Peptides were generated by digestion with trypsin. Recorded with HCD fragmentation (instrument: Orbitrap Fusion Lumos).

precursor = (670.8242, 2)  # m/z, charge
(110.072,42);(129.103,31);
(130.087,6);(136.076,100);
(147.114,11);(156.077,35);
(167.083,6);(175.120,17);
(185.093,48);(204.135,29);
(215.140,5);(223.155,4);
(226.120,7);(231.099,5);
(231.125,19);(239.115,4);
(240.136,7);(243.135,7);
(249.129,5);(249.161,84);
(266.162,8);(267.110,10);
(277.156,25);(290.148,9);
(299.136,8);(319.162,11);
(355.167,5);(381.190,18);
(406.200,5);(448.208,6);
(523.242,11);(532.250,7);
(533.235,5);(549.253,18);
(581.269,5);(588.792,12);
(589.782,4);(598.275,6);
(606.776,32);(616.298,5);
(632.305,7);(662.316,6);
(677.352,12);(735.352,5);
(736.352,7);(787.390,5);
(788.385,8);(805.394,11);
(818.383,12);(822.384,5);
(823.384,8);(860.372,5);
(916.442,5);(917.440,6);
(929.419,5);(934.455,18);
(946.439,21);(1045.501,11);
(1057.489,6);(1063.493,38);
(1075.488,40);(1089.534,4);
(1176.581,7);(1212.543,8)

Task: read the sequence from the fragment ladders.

Neutral precursor mass: 1339.634 Da, from m/z 670.8242 at charge 2+.

The y ions, taken from the C-terminus, build up from water plus a proton (19.018):
y1 175.120: +156.102 = R
y2 290.148: +115.028 = D
y4 533.235: +243.087 = a gap that could be D + Q, or E + N, or G + W
y5 632.305: +99.070 = V
y6 818.383: +186.078 = W
y7 946.439: +128.056 = Q
y8 1075.488: +129.049 = E
y9 1212.543: +137.055 = H
Mass difference, last y ion to MH+: 128.10 = K

Reading, N- to C-terminus: KHEQWV<gap 243.087>DR (unresolved stretches are given as masses).

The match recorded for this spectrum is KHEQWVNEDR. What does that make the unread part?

243.087 Da is NE, whose residues add up to 243.086.
Total: 1339.627 Da calculated, 1339.634 Da from the precursor.

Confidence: very strong, 99%
Ion assignments: immonium H at 110.072; y8 at 1075.488; y9++ at 606.776; y7 at 946.439; y1 at 175.120; y6 at 818.383; y2 at 290.148; y9 at 1212.543; b2 at 266.162; y5 at 632.305; precursor-NH3++ at 662.316; y7-NH3 at 929.419; y4 at 533.235